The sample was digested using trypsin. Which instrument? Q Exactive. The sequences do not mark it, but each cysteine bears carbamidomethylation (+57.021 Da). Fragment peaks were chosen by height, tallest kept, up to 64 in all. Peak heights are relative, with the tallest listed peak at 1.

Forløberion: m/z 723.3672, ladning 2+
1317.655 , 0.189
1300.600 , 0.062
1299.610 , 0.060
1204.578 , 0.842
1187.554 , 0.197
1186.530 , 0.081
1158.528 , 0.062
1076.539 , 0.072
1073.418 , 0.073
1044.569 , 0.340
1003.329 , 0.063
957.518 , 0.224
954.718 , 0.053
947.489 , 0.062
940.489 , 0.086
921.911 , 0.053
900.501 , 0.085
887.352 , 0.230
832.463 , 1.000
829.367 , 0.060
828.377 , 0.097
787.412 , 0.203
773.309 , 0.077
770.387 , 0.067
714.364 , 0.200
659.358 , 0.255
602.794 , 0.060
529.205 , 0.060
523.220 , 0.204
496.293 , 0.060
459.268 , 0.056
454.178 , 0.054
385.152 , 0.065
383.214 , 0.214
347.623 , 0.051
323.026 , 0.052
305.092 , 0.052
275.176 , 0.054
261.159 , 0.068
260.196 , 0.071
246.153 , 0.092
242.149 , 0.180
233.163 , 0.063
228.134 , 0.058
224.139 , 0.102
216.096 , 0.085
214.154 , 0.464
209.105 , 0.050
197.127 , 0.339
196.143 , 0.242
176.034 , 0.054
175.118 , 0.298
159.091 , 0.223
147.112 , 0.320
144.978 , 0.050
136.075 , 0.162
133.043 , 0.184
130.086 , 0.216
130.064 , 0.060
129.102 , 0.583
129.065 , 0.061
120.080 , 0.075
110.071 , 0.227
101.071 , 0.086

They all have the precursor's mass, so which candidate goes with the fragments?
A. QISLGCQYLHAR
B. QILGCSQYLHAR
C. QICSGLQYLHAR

Option C.

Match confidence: firm
What each peak is:
m/z 175.118: y1+
m/z 246.153: y2+
m/z 383.214: y3+
m/z 496.293: y4+
m/z 659.358: y5+
m/z 787.412: y6+
m/z 900.501: y7+
m/z 957.518: y8+
m/z 1044.569: y9+
m/z 1204.578: y10+
m/z 602.794: y10++
m/z 1317.655: y11+
m/z 242.149: b2+
m/z 770.387: y6-NH3+
m/z 940.489: y8-NH3+
m/z 1187.554: y10-NH3+
m/z 224.139: b2-H2O+
m/z 385.152: b3-NH3+
m/z 529.205: b5-NH3+
m/z 101.071: a1+
m/z 214.154: a2+
m/z 714.364: precursor-H2O++
m/z 110.071: imm(H)
m/z 133.043: imm(C(cam))
m/z 136.075: imm(Y)